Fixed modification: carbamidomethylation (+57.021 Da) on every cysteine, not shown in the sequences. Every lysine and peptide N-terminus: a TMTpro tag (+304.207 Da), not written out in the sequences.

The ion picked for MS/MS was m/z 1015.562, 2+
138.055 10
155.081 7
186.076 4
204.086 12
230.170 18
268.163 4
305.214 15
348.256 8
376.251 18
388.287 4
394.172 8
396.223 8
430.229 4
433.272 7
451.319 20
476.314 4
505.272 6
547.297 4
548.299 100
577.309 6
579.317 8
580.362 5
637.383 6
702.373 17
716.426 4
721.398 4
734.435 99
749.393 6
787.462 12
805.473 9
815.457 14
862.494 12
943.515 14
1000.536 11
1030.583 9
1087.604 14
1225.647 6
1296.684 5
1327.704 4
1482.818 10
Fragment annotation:
| m/z | ion |
|---|---|
| 155.081 | int(PG) |
| 268.163 | int(PGL) |
| 305.214 | intact tag |
| 348.256 | a(1) |
| 376.251 | b(1) |
| 396.223 | int(PGLQ) |
| 433.272 | b(2) |
| 451.319 | y(1) |
| 548.299 | b(3) |
| 580.362 | y(2) |
| 637.383 | y(3) |
| 702.373 | b(5) |
| 716.426 | y(4)-H2O |
| 734.435 | y(4) |
| 787.462 | y(5)-H2O |
| 805.473 | y(5) |
| 815.457 | b(6) |
| 862.494 | y(6) |
| 943.515 | b(7) |
| 1000.536 | b(8) |
| 1030.583 | y(8) |
| 1087.604 | y(9) |
| 1225.647 | b(11) |
| 1296.684 | b(12) |
| 1482.818 | y(13) |
Potential peptides:
* AGDPGLQGPAGAPGEK | 99%
PTMs: only the fixed ones | Monoisotopic mass: 2029.1089 Da | Intensity explained: 81% | Bond coverage: 13 of 15 | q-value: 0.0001 | Measured neutral mass: 2029.109 Da

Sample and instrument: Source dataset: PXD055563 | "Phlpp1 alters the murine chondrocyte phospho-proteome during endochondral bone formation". Sample origin: Mus musculus. Experimental condition: material: chondrocytes; extract: total protein (unenriched); fraction: 10. Digestion enzyme: trypsin. The experiment used Orbitrap Fusion Lumos as its mass spectrometer.